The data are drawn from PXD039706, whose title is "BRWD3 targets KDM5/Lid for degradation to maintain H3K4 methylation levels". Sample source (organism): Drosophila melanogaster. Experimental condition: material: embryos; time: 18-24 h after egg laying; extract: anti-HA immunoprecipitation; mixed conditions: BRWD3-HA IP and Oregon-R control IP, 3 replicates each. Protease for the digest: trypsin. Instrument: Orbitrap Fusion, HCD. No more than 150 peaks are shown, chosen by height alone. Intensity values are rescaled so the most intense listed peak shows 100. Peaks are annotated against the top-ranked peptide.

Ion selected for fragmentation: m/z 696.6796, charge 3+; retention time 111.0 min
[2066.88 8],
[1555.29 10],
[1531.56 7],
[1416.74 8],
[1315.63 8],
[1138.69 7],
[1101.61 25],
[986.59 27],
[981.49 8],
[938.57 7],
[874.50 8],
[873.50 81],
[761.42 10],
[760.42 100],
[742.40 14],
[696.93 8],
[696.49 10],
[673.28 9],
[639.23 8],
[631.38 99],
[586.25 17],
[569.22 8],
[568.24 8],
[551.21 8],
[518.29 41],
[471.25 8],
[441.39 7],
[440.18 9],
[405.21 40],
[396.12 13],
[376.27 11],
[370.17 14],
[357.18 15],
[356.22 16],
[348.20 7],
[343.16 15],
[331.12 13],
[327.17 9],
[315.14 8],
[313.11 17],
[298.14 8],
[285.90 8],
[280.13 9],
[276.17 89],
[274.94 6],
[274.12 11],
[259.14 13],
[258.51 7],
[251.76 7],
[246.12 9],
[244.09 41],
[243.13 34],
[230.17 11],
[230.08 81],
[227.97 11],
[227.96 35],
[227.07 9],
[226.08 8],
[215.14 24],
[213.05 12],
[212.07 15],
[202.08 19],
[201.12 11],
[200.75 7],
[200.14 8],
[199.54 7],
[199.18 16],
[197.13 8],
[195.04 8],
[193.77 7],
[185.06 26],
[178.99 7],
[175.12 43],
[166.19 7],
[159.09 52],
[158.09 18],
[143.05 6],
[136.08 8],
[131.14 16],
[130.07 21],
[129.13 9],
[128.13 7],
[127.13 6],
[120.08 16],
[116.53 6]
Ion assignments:
- y1 +R, 175.12
- y2 +T, 276.17
- y3 +E, 405.21
- y4 +I, 518.29
- y5 +L, 631.38
- y6 +E, 760.42
- y7 +L, 873.50
- y8 +L, 986.59
- y9 +D, 1101.61
- b2 +DN, 230.08
- b3 +L, 343.16
- b5 +NE, 586.25
- b6 +S, 673.28
- y1-NH3, 158.09
- y2-NH3, 259.14
- y6-H2O, 742.40
- b2-H2O, 212.07
- b2-NH3, 213.05
- b4-NH3, 440.18
- b5-H2O, 568.24
- b5-NH3, 569.22
- a2, 202.08
- int LE-CO, 215.14
- int NE-H2O, 226.08
- int LE, 243.13
- int NE, 244.09
- int SW-CO, 246.12
- int SW, 274.12
- int NES-H2O, 313.11
- int WQ, 315.14
- int NES, 331.12
- int LLE, 356.22
- int LNE, 357.18
- int DLLE, 471.25
- imm W, 159.09
- reporter ion, 127.13
- reporter ion, 128.13
- reporter ion, 129.13
- reporter ion, 131.14
- y6 isotope, 761.42
- y7 isotope, 874.50
First choice: DNLNESWQDLLELIETR
Match confidence: firm
Modifications: none | Elemental formula: C90H142N24O33 | Mass error: -0.1 ppm | Intensity explained: 72% | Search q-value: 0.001